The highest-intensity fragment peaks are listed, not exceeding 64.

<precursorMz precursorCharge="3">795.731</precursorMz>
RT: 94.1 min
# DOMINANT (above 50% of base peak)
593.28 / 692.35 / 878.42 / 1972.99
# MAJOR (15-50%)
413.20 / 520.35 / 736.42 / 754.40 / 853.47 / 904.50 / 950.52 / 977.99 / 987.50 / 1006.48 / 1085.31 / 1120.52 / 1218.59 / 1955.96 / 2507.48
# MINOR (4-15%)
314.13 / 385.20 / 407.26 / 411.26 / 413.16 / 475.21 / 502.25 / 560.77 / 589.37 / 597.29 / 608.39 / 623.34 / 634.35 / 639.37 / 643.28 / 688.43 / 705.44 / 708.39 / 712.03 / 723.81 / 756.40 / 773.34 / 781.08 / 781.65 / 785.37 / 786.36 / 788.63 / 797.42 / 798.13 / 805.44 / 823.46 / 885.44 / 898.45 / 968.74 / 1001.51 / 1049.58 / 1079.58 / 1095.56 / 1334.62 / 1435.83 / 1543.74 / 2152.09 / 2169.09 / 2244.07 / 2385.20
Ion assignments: 593.28 is y5 | 692.35 is y6 +V | 878.42 is y7 +W | 1006.48 is y8 +Q | 1120.52 is y9 +N | 560.77 is y9(2+) | 1334.62 is y11 +DV | 1972.99 is y17 | 2169.09 is y19 +PV | 314.13 is b3 +SEP | 413.20 is b4 +V | 623.34 is b6 +PL | 736.42 is b7 +I | 823.46 is b8 +S | 723.81 is y12-17(2+) | 1955.96 is y17-17 | 977.99 is y17-18(2+) | 2152.09 is y19-17 | 805.44 is b8-18 | 904.50 is b9-18 | 407.26 is int. PVPL | 411.26 is int. PLIS | 520.35 is int. PVPLI | 639.37 is int. PLISVE
Interpretation: SEPVPLISVEDVNQWVEDTTK (prob. 99%)
Mods: none | Chemical formula: C105H165N25O38 | Calculated mass: 2384.1747 Da | Matched intensity: 59% | Bonds covered: 12 of 20 | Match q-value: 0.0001 | Order taken from the database: S1-E2, P5-L6, V9-E10, D11-V12, E17-K21

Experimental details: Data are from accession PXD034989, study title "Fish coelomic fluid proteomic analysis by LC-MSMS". Proteins were digested with trypsin. Instrument = timsTOF Pro.